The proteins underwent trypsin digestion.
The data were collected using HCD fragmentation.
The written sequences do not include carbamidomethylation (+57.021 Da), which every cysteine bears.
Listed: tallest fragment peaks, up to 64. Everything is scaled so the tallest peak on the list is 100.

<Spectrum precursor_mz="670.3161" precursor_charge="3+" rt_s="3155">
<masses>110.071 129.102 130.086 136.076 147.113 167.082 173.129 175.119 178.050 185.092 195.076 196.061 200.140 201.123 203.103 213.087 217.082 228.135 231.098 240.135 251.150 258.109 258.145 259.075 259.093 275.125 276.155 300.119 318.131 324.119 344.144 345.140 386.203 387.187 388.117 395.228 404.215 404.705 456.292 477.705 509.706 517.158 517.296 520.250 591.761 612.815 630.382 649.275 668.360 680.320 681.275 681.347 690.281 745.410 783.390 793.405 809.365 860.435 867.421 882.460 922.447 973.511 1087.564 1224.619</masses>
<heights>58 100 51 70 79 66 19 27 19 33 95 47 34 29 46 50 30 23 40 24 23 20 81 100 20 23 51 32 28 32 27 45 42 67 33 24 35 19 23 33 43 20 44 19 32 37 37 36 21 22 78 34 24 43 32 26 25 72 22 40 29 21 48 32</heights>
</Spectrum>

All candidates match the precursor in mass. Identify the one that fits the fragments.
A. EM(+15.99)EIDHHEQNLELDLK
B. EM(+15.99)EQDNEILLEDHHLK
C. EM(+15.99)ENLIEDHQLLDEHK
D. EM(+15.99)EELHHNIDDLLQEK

Answer: D
b and y ions matched to peaks: 1 for A, 1 for B, 2 for C and 13 for D.

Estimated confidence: 99%
What each peak is: 129.102 is y1-H2O; 259.075 is b2-H2O; 258.145 is y2-H2O; 147.113 is y1; 681.275 is b11-H2O 2+; 860.435 is y7; 387.187 is y3-NH3; 110.071 is imm(H); 130.086 is y1-NH3; 276.155 is y2; 213.087 is b2-CH4SO; 1087.564 is y9; 517.296 is y4; 745.410 is y6; 509.706 is b8-H2O 2+; 386.203 is y3-H2O; 231.098 is internal-EE-CO; 630.382 is y5; 612.815 is y10 2+; 404.215 is y3; 200.140 is internal-NI-CO; 681.347 is y11 2+; 388.117 is b3-H2O; 1224.619 is y10; 344.144 is internal-IDD; 793.405 is y13-H2O 2+; 690.281 is b11 2+; 251.150 is internal-LH; 275.125 is internal-HH; 228.135 is internal-NI; 973.511 is y8; 258.109 is internal-QE; 517.158 is b4-H2O; 259.093 is internal-EE